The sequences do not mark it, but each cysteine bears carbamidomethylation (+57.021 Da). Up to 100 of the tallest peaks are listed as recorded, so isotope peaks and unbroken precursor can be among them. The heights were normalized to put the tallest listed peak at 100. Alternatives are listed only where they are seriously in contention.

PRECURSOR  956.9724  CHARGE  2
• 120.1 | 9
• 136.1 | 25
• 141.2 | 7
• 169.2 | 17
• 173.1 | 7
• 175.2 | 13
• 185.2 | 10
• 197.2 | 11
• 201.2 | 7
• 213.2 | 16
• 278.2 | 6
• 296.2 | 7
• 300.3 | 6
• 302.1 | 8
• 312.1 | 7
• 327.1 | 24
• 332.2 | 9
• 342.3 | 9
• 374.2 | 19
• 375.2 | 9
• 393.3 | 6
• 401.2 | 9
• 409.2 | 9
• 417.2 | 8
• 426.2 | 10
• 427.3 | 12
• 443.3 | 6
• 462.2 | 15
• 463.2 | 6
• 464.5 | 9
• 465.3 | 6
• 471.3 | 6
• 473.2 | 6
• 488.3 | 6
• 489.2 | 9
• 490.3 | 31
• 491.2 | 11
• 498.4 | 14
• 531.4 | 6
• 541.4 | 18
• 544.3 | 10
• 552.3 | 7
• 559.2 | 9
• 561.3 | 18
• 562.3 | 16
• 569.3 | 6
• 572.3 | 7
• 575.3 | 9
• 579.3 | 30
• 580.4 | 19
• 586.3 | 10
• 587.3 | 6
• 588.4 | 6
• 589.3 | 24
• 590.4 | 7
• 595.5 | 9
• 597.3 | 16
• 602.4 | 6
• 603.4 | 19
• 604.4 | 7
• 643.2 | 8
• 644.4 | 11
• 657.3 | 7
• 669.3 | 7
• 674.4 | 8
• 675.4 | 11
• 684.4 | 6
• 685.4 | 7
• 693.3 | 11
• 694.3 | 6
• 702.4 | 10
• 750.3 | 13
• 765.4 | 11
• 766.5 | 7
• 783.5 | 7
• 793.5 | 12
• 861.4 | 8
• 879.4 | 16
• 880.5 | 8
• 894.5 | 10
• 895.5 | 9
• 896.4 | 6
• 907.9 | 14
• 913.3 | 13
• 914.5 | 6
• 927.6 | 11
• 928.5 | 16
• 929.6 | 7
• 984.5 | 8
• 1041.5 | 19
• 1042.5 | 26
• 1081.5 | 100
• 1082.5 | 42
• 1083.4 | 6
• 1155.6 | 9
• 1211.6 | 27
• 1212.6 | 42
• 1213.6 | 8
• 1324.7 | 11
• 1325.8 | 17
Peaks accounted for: 120.1 imm F, 136.1 imm Y, 169.2 a2, 175.2 y1, 197.2 b2, 312.1 b3, 409.2 b4-NH3, 417.2 y3-H2O, 426.2 b4, 561.3 a5 or y5-H2O, 572.3 b5-NH3, 579.3 y5, 589.3 b5, 590.4 b5 13C, 674.4 a6, 684.4 b6-H2O, 685.4 b6-NH3, 702.4 b6, 765.4 y7, 766.5 y7 13C, 894.5 y8, 1041.5 y9, 1211.6 y11, 1324.7 y12
Candidate sequences: {"VPDNYIGLFEADSGFLR": "99%"}
Molecular formula: C88H129N21O27 | Theoretical neutral mass: 1911.9367 Da | Error: -3.4 ppm | Share of listed intensity explained: 25% | Bond coverage: 10 of 16 | Observed mass: 1911.930 Da

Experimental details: Taxonomy: Salmonella phage SPN3US. Recorded for this sample: material: cells; medium: M9CA medium with glucose. The protein sample was treated with trypsin for digestion. Acquisition was done on Orbitrap Fusion Lumos. Fragments were measured at unit resolution, so match them within 0.5 m/z.